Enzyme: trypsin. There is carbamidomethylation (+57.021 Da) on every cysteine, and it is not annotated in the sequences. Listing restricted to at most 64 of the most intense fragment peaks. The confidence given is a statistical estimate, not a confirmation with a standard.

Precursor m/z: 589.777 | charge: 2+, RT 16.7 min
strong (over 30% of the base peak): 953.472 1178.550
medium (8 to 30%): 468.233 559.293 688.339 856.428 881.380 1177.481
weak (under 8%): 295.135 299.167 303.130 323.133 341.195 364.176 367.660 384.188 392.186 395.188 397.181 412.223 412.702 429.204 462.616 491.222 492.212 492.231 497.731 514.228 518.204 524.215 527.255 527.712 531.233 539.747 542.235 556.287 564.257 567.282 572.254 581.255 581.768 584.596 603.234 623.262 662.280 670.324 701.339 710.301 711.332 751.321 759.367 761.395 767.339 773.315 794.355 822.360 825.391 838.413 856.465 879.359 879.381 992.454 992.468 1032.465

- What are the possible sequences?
  [-17.0265]-QNPPAEFAGHK - very high

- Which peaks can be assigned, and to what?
  341.195 → y3
412.223 → y4
559.293 → y5
688.339 → y6
759.367 → y7
856.428 → y8
953.472 → y9
323.133 → b3
491.222 → b5
767.339 → b7
1032.465 → b10
670.324 → y6-H2O
838.413 → y8-H2O
468.233 → y9-H2O 2+
603.234 → b6-NH3
295.135 → a3
581.255 → precursor-NH3 2+
1178.550 → precursor
395.188 → int. PPAE